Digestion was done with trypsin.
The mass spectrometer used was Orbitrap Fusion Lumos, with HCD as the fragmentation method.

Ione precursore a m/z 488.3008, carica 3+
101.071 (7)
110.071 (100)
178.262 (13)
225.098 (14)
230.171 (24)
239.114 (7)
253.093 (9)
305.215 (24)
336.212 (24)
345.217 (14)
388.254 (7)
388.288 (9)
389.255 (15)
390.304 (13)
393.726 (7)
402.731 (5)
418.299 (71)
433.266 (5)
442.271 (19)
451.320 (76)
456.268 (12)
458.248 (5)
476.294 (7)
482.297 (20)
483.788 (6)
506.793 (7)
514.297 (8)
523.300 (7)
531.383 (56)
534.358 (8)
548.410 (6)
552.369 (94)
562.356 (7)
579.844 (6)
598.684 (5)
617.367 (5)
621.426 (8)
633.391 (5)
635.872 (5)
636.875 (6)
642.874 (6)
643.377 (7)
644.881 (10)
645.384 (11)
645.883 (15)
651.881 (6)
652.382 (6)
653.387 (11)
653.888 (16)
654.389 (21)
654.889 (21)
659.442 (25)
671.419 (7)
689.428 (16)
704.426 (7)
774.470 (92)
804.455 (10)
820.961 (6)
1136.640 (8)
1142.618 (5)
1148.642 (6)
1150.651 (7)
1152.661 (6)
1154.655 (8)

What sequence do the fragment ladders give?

Precursor neutral mass is 1461.881 Da (m/z 488.3008, charge state 3+).

y ions read from the C-terminal end; the starting point is water plus a proton (19.018):
y1 451.320: +432.302 = K(+304.21)
y2 552.369: +101.049 = T
y3 689.428: +137.059 = H
y4 804.455: +115.027 = D
Subtracting the last y ion from MH+: 658.43 = a gap of unknown composition

Beginning at a proton (1.007), read the b ions from the N-terminus:
b1 418.299: +417.292 = L/I with the terminal +304.21
b2 531.383: +113.084 = L/I
b3 659.442: +128.059 = Q
b4 774.470: +115.028 = D
From the last b ion to the whole peptide (MH+ - H2O): 670.41 = a gap of unknown composition

Match: (+304.21)-LLQDHTK(+304.21), calculated mass 1461.880 Da. These steps cannot tell L from I.

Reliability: 99%
Ions assigned:
- 110.07: immonium H
- 552.37: y2
- 774.47: b4
- 451.32: y1
- 418.30: b1
- 531.38: b2
- 659.44: b3
- 336.21: y3-H2O^2
- 305.22: tag ion
- 482.30: prec-H2O^3
- 689.43: y3
- 225.10: DH-CO internal
- 345.22: y3^2
- 390.30: a1
- 456.27: b5^2
- 804.46: y4
- 253.09: DH internal
- 514.30: y6-H2O^2
- 534.36: y2-H2O
- 393.73: y4-H2O^2
- 671.42: y3-H2O
- 506.79: b6^2
- 101.07: immonium Q
- 523.30: y6^2
- 239.11: HT internal
- 458.25: y5-NH3^2
- 402.73: y4^2